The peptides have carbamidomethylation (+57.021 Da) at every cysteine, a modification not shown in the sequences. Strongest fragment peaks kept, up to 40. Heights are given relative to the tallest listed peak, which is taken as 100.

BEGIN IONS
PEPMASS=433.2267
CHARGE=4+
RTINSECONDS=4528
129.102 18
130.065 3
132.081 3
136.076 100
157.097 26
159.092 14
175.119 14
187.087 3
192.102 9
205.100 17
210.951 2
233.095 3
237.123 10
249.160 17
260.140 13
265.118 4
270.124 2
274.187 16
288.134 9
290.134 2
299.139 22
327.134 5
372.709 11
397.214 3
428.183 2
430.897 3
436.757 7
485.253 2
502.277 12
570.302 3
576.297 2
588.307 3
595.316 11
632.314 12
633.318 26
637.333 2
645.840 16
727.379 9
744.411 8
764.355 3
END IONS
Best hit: IYYTWMKPGSATRR
Confidence: 0.99
Mods: none
Calculated mass: 1728.8770 Da
Precursor error: +0.4 ppm
Matched intensity: 67%
Bonds covered: 7 of 13
Source protein: Uncharacterized protein (LtaPh_3618400, A0A640KW77)
Observed mass: 1728.878 Da
Order not fixed by the main ion series: I1-Y2, P8-R13
What each peak is:
175.119 y1
744.411 y7
372.709 y7^2
436.757 y8^2
502.277 y9^2
595.316 y10^2
397.214 y10^3
645.840 y11^2
430.897 y11^3
727.379 y12^2
485.253 y12^3
637.333 y11-NH3^2
249.160 a2
237.123 YT-CO internal
260.140 MK internal
265.118 YT internal
270.124 TW-H2O internal
288.134 TW internal
299.139 YY-CO internal
327.134 YY internal
428.183 YYT internal
570.302 PGSATR internal
136.076 imm. Y
159.092 imm. W

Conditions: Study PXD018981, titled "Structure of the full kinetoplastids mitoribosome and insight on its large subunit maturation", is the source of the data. Species listed for the study: Leishmania tarentolae and Trypanosoma cruzi cruzi. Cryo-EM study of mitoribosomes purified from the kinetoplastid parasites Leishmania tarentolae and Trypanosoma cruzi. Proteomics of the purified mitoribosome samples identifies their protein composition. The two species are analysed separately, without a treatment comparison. Digestion enzyme: trypsin. These are HCD spectra acquired on Q Exactive.